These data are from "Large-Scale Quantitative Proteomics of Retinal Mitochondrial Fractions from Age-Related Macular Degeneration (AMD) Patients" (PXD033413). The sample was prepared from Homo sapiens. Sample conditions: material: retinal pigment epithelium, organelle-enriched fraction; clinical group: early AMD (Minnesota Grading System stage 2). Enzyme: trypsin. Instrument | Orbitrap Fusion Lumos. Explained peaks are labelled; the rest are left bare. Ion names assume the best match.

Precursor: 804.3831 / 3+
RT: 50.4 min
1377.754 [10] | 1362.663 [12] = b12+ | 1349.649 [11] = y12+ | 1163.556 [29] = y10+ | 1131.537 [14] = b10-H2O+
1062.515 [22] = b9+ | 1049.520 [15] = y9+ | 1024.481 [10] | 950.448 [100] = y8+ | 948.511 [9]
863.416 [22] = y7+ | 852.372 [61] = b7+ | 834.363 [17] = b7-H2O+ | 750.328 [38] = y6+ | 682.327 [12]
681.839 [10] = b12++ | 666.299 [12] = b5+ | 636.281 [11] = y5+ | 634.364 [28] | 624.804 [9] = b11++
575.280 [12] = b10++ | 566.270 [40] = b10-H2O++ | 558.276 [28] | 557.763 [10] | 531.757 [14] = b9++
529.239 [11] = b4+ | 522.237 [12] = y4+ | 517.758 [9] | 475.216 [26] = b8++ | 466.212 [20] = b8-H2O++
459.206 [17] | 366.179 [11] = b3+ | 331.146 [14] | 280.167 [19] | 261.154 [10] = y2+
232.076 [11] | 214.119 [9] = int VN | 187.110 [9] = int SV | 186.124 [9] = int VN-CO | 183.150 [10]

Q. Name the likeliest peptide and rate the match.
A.
- EVHYHGEPISVNVSINNC[Carbamidomethyl]TNK: 99%

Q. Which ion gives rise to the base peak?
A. Peak m/z 950.448 -> y8+: the last 8 residues (SINNCTNK), charge 1+.

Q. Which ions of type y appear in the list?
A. y2, y4, y5, y6, y7, y8, y9, y10 and y12.

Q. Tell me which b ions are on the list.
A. b3, b4, b5, b7, b8, b9, b10, b11 and b12.